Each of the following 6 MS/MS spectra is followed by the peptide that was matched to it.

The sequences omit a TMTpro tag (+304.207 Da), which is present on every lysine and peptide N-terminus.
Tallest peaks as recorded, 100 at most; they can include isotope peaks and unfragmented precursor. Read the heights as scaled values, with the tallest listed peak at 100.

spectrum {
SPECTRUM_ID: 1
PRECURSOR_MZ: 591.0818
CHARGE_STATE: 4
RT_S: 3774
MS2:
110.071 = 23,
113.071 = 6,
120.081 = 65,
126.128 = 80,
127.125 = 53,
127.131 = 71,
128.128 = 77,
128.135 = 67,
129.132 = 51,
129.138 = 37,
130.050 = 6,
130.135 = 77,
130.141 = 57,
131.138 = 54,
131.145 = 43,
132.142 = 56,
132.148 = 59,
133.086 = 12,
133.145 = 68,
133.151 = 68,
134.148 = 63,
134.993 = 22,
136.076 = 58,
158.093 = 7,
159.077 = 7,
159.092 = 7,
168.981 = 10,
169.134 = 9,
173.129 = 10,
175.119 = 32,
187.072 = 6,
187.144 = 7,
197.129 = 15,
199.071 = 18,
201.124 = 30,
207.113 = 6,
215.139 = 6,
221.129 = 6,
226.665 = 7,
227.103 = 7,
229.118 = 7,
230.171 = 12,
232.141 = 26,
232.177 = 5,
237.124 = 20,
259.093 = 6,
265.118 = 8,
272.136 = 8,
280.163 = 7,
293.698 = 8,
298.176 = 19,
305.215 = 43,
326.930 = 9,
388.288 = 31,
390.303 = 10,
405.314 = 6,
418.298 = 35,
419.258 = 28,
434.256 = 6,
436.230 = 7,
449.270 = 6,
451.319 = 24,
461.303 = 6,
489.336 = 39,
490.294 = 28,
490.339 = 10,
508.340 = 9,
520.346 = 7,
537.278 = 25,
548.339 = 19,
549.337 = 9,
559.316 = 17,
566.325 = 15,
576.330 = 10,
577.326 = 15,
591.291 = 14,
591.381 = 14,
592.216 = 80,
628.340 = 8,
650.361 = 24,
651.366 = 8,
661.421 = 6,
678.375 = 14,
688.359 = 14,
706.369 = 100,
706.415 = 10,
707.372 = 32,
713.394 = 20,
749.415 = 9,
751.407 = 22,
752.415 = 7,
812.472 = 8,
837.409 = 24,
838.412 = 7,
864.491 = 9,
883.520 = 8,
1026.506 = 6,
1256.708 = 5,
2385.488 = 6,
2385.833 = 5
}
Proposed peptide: NASEMIDKLTLTFNR [confident]
Explained peaks: imm. F 120.081, reporter 126.128, reporter 127.125, reporter 127.131, reporter 128.128, reporter 128.135, reporter 129.132, reporter 129.138, reporter 130.135, reporter 130.141, reporter 131.138, reporter 131.145, reporter 132.142, reporter 132.148, reporter 133.145, reporter 133.151, reporter 134.148, y1-NH3 158.093, y1 175.119, y2-NH3 272.136, cleaved tag 305.215, b1 419.258, y3 436.230, b2 490.294, y4 537.278, b3-H2O 559.316, b3 577.326, y5 650.361, y5 iso1 651.366, int(IDK) 661.421, a4 678.375, b4-H2O 688.359, b4 706.369, y9(2+) 706.415, b4 iso1 707.372, b8(2+) 749.415, y6 751.407, y6 iso1 752.415, b5 837.409, b5 iso1 838.412, y7 864.491

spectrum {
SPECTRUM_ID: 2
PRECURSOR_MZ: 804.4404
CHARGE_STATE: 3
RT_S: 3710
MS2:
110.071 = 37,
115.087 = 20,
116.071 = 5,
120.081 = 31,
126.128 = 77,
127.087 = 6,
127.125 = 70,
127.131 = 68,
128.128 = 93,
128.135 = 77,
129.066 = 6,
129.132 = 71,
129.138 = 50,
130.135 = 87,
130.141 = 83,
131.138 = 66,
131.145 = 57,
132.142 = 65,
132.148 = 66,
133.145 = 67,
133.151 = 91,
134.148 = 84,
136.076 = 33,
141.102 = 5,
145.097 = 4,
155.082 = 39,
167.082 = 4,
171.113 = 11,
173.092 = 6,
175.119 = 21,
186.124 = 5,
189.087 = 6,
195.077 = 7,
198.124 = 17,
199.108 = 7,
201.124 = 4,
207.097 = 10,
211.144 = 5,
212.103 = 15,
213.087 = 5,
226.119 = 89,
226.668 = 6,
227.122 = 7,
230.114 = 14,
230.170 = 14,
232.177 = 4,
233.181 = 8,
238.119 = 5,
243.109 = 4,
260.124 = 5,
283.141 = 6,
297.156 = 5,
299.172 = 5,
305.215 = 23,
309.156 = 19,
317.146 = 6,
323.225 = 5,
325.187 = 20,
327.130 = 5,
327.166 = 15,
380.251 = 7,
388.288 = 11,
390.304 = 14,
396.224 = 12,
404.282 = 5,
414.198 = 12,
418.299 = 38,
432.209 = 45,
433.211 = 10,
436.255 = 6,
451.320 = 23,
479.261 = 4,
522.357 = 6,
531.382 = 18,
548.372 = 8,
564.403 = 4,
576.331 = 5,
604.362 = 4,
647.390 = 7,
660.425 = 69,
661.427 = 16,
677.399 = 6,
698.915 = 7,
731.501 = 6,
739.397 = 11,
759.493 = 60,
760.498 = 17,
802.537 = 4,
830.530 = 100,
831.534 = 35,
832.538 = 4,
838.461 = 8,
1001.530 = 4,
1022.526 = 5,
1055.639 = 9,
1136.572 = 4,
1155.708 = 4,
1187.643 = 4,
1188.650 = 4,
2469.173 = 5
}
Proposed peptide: IIEVAPQVATQNVNPTPGATS [fairly confident]
Explained peaks: reporter 126.128, reporter 127.125, reporter 127.131, reporter 128.128, reporter 128.135, reporter 129.132, reporter 129.138, reporter 130.135, reporter 130.141, reporter 131.138, reporter 131.145, reporter 132.142, reporter 132.148, reporter 133.145, reporter 133.151, reporter 134.148, y2-H2O 189.087, y2 207.097, int(GAT-H2O) 212.103, int(PGA) 226.119, int(PGA) iso1 227.122, int(GAT) 230.114, y3-H2O 260.124, int(APQ) 297.156, int(QVA) 299.172, cleaved tag 305.215, y4-H2O 317.146, int(PQV) 325.187, int(TPGA) 327.166, a1 390.304, int(VAPQ) 396.224, y5-H2O 414.198, b1 418.299, y5 432.209, y5 iso1 433.211, b2 531.382, b3 660.425, b3 iso1 661.427, a4 731.501, b4 759.493, b4 iso1 760.498, a5 802.537, b5 830.530, b5 iso1 831.534, b5 iso2 832.538, b7 1055.639

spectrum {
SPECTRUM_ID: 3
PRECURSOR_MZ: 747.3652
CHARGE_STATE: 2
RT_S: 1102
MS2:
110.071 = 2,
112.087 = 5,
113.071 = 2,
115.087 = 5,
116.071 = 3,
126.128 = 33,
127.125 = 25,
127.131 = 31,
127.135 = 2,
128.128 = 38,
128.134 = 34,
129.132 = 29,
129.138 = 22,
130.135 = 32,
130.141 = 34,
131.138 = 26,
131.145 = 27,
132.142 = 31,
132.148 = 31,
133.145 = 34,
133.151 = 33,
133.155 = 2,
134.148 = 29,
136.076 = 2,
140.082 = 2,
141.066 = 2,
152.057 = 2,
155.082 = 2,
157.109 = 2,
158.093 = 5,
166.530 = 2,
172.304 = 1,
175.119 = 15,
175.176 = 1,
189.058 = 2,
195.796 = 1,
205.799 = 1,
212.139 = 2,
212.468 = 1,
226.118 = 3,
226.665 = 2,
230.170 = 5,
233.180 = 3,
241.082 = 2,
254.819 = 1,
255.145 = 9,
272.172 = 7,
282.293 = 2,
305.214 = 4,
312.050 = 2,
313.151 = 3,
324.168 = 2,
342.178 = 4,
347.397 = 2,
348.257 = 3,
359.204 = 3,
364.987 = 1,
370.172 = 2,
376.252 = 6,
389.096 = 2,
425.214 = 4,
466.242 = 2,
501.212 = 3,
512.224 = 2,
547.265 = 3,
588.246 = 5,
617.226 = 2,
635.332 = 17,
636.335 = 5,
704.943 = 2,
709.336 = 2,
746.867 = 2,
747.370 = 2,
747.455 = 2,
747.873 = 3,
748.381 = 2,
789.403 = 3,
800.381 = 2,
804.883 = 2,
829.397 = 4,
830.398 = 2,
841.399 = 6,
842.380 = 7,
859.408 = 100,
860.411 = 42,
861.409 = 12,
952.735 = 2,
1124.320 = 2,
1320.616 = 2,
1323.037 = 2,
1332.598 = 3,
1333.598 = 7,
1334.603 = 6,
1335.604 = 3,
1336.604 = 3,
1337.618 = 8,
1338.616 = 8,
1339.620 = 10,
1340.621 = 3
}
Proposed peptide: ASGDPGASGMSPR [confident]
Explained peaks: imm. R-NH3 112.087, reporter 126.128, reporter 127.125, reporter 127.131, reporter 127.135, reporter 128.128, reporter 128.134, reporter 129.132, reporter 129.138, reporter 130.135, reporter 130.141, reporter 131.138, reporter 131.145, reporter 132.142, reporter 132.148, reporter 133.145, reporter 133.151, reporter 133.155, reporter 134.148, int(PG) 155.082, y1-H2O 157.109, y1-NH3 158.093, y1 175.119, int(PGA) 226.118, y2-NH3 255.145, y2 272.172, cleaved tag 305.214, int(PGAS) 313.151, y3-NH3 342.178, a1 348.257, y3 359.204, int(PGASG) 370.172, b1 376.252, int(PGASGM) 501.212, y5 547.265, b4 635.332, b4 iso1 636.335, parent(2+) 747.370, parent(2+) iso1 747.873, parent(2+) iso2 748.381, b6 789.403, y9-H2O 841.399, y9-NH3 842.380, y9 859.408, y9 iso1 860.411, y9 iso2 861.409

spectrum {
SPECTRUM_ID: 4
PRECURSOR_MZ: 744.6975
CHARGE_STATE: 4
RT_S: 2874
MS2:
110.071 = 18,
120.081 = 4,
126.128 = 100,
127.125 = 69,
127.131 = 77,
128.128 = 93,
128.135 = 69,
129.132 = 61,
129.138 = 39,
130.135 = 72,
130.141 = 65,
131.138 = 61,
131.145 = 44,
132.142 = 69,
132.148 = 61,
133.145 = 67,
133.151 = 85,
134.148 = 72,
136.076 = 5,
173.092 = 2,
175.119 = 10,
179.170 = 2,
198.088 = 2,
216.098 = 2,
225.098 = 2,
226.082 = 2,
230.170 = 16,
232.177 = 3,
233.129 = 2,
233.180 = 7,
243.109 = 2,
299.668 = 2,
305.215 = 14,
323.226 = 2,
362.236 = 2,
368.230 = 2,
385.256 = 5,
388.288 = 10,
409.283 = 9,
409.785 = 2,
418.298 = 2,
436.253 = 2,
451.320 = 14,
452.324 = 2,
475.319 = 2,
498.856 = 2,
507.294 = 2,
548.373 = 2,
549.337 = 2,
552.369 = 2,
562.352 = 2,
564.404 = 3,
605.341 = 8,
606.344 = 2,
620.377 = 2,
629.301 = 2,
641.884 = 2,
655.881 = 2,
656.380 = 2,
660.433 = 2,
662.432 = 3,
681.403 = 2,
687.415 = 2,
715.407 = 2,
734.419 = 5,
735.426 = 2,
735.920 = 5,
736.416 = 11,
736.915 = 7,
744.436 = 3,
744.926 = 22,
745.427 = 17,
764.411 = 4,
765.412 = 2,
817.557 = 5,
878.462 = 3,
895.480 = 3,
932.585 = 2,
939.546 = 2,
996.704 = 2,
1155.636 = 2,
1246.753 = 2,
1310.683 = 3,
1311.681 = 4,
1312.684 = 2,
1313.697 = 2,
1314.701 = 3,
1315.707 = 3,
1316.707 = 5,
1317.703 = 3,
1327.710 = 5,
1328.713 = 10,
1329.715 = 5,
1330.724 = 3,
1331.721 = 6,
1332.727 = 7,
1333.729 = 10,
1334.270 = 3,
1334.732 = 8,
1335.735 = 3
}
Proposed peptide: GLSSDNKPMVNLDKLK [fairly confident]
Explained peaks: reporter 126.128, reporter 127.125, reporter 127.131, reporter 128.128, reporter 128.135, reporter 129.132, reporter 129.138, reporter 130.135, reporter 130.141, reporter 131.138, reporter 131.145, reporter 132.142, reporter 132.148, reporter 133.145, reporter 133.151, reporter 134.148, cleaved tag 305.215, b1 362.236, y1 451.320, y1 iso1 452.324, b2 475.319, y3(2+) 498.856, b3 562.352, y2 564.404, b7(2+) 655.881, b7(2+) iso1 656.380, a5 736.416, b5 764.411, b5 iso1 765.412, b6 878.462, y3 996.704

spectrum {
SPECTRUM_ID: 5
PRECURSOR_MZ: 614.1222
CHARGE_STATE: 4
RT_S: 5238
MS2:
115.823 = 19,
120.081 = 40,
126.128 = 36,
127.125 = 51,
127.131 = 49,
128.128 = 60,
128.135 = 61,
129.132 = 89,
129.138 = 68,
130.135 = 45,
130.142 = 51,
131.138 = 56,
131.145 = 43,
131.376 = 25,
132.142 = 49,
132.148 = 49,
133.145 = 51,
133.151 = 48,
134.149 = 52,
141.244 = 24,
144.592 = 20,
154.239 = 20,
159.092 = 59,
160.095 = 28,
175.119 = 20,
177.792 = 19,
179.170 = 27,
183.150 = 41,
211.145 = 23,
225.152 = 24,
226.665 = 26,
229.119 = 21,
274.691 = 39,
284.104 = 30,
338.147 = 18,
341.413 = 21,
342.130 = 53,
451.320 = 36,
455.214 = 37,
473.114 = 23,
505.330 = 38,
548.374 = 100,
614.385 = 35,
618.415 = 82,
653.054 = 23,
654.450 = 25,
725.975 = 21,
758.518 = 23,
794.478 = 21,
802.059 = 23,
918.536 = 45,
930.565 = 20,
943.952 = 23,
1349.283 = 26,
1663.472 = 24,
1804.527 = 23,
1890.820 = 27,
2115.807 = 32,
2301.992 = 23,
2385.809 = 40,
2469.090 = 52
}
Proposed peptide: TVLWNPEDLIPLPIPK [fairly confident]
Explained peaks: reporter 126.128, reporter 127.125, reporter 127.131, reporter 128.128, reporter 128.135, reporter 129.132, reporter 129.138, reporter 130.135, reporter 130.142, reporter 131.138, reporter 131.145, reporter 132.142, reporter 132.148, reporter 133.145, reporter 133.151, reporter 134.149, imm. W 159.092, y2(2+) 274.691, int(PED) 342.130, y1 451.320, int(PEDL) 455.214, b2 505.330, y2 548.374, b3 618.415, y4 758.518, b5 918.536

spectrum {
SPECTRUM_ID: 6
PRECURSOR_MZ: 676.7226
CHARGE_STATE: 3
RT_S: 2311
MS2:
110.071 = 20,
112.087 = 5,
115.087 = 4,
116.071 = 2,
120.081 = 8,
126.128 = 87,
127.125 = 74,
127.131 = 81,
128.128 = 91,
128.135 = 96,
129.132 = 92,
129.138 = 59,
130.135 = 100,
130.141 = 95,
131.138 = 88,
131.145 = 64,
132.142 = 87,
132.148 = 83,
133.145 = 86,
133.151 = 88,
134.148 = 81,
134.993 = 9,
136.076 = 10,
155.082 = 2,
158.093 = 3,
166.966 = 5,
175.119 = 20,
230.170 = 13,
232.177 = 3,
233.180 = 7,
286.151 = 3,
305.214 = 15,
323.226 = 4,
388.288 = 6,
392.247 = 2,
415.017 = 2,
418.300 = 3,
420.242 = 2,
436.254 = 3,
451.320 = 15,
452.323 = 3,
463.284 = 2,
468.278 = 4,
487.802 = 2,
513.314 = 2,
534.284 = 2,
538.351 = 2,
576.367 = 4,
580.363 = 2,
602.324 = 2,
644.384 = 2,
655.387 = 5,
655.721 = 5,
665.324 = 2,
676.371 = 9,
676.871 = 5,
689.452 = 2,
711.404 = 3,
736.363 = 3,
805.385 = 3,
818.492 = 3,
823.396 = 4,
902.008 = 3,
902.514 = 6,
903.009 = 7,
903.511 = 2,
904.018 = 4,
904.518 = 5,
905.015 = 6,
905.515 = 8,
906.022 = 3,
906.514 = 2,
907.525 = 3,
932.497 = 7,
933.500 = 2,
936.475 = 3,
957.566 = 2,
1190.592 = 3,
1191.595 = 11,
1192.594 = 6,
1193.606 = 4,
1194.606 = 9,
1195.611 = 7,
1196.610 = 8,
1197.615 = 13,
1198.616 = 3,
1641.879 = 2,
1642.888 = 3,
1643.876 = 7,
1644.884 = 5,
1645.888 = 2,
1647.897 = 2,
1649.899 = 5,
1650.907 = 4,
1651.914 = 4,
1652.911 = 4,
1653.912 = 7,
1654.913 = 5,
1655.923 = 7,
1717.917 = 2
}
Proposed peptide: SALLERM[Oxidation]PVMEK [fairly confident]
Explained peaks: imm. R-NH3 112.087, reporter 126.128, reporter 127.125, reporter 127.131, reporter 128.128, reporter 128.135, reporter 129.132, reporter 129.138, reporter 130.135, reporter 130.141, reporter 131.138, reporter 131.145, reporter 132.142, reporter 132.148, reporter 133.145, reporter 133.151, reporter 134.148, cleaved tag 305.214, b1 392.247, y1 451.320, y1 iso1 452.323, b2 463.284, b6(2+) 487.802, b3 576.367, y2 580.363, parent-CH4SO(3+) 655.387, parent-CH4SO(3+) iso1 655.721, b4 689.452, y3 711.404, b5 818.492, y5 907.525, b6-NH3 957.566

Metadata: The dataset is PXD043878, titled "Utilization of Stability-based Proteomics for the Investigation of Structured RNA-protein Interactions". Taxonomy: Homo sapiens. Cleavage enzyme: trypsin. The fragmentation method was HCD, and the measurements were made on Orbitrap Exploris 480.